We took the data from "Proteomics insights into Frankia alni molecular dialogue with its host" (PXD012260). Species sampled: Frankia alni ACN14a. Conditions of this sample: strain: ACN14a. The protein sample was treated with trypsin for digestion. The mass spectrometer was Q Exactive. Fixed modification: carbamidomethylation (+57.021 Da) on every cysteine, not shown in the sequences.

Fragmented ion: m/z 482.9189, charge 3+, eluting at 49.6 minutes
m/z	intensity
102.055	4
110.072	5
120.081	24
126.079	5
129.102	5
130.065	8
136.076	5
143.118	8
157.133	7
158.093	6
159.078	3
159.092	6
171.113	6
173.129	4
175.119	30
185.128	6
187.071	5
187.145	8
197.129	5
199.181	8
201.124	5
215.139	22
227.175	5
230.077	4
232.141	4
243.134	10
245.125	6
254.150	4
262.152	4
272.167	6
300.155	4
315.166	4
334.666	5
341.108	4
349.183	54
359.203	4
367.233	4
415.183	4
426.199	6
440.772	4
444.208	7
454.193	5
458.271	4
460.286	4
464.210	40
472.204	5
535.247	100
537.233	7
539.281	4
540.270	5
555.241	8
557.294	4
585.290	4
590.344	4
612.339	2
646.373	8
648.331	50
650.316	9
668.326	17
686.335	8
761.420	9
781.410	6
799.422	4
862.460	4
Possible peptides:
  LEGDGLTLIADSSR - very high, 99%
Elemental formula: C60H103N17O24
Calculated mass: 1445.7362 Da
Precursor mass error: -0.9 ppm
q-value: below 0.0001
From protein: Nitroreductase domain-containing protein (FRAAL1586, Q0RQD4)
Location: 21-34
Precursor neutral mass: 1445.735 Da
Order taken from the database: L1-E2
Fragment matches: {"535.247": "y5+", "349.183": "y3+", "648.331": "y6+", "464.210": "y4+", "175.119": "y1+", "215.139": "a2+", "668.326": "b7-H2O+", "243.134": "b2+", "761.420": "y7+", "199.181": "int. LI-CO", "143.118": "int. GL-CO", "686.335": "b7+", "444.208": "a5+", "157.133": "int. IA-CO", "158.093": "y1-NH3+", "185.128": "int. IA", "245.125": "y2-NH3+", "781.410": "b8-H2O+", "171.113": "int. GL", "227.175": "int. LI", "187.071": "int. EG", "472.204": "b5+", "454.193": "b5-H2O+", "862.460": "y8+", "415.183": "b4+", "102.055": "Imm-E", "557.294": "a6+", "300.155": "b3+", "585.290": "b6+", "230.077": "int. GDG", "799.422": "b8+", "262.152": "y2+", "159.078": "int. EG-CO"}